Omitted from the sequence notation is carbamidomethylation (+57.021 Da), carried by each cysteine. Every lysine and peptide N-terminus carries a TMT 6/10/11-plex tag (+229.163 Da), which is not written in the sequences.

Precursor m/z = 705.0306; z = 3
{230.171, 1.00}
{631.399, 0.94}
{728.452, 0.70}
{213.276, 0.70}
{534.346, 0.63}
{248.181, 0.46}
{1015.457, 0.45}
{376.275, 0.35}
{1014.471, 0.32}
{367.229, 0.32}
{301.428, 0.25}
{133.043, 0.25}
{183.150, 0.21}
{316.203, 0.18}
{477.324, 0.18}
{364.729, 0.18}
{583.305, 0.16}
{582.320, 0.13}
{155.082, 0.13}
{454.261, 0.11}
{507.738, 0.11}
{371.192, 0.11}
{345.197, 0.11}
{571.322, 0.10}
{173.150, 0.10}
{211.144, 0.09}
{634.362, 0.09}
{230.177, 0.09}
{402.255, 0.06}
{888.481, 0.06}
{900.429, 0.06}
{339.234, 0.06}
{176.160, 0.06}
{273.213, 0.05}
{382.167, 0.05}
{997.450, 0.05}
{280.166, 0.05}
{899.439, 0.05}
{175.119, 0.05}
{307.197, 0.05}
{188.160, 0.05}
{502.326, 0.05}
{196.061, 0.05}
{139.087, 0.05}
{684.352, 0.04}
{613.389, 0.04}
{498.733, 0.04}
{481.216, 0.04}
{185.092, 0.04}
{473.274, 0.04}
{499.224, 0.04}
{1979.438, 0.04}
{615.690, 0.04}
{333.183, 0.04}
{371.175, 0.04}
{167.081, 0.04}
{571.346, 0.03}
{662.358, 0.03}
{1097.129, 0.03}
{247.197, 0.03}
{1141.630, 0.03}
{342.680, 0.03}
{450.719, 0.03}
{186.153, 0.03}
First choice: HSQ[Deamidated]TTDDPLCPPGTK
Probability correct: 95%
Mods: deamidation on Q3
Monoisotopic mass: 2112.0563 Da
Explained intensity: 64%
Bond coverage: 12 of 14
Protein match: Collagen alpha-1(IV) chain (Col4a1, P02463)
Location: 1451-1465
Species: Mus musculus
Order not shown by the fragments: T5-D6, P8-L9
Peak identities:
{230.171, 1.00} "cleaved tag"
{631.399, 0.94} "y4"
{728.452, 0.70} "y5"
{213.276, 0.70} "?"
{534.346, 0.63} "y3"
{248.181, 0.46} "?"
{1015.457, 0.45} "b7"
{376.275, 0.35} "y1"
{1014.471, 0.32} "?"
{367.229, 0.32} "b1"
{301.428, 0.25} "?"
{133.043, 0.25} "imm. C(cam)"
{183.150, 0.21} "internal-PL-CO"
{316.203, 0.18} "y4²⁺"
{477.324, 0.18} "y2"
{364.729, 0.18} "y5²⁺"
{583.305, 0.16} "b3"
{582.320, 0.13} "?"
{155.082, 0.13} "internal-PG"
{454.261, 0.11} "b2"
{507.738, 0.11} "?"
{371.192, 0.11} "?"
{345.197, 0.11} "?"
{571.322, 0.10} "?"
{173.150, 0.10} "?"
{211.144, 0.09} "internal-PL"
{634.362, 0.09} "?"
{230.177, 0.09} "?"
{402.255, 0.06} "?"
{888.481, 0.06} "y6"
{900.429, 0.06} "b6"
{339.234, 0.06} "a1"
{176.160, 0.06} "?"
{273.213, 0.05} "?"
{382.167, 0.05} "?"
{997.450, 0.05} "b7-H2O"
{280.166, 0.05} "?"
{899.439, 0.05} "?"
{175.119, 0.05} "?"
{307.197, 0.05} "y4-H2O²⁺"
{188.160, 0.05} "?"
{502.326, 0.05} "?"
{196.061, 0.05} "?"
{139.087, 0.05} "?"
{684.352, 0.04} "b4"
{613.389, 0.04} "y4-H2O"
{498.733, 0.04} "?"
{481.216, 0.04} "?"
{185.092, 0.04} "?"
{473.274, 0.04} "?"
{499.224, 0.04} "b7-H2O²⁺"
{1979.438, 0.04} "?"
{615.690, 0.04} "?"
{333.183, 0.04} "?"
{371.175, 0.04} "internal-PLC"
{167.081, 0.04} "?"
{571.346, 0.03} "?"
{662.358, 0.03} "?"
{1097.129, 0.03} "?"
{247.197, 0.03} "?"
{1141.630, 0.03} "?"
{342.680, 0.03} "b4²⁺"
{450.719, 0.03} "b6²⁺"
{186.153, 0.03} "?"

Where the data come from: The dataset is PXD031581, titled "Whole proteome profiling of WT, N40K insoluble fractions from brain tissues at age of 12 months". organism=Mus musculus. Experimental condition: run type: fraction series; material: hippocampus; time: 12 months of age; extract: RIPA-insoluble fraction (8 M urea, 2% SDS); tmt mix: wild type and N40K transgenic; fraction: 32. The digest was prepared with trypsin. MS2 spectra: HCD, acquired on Q Exactive HF.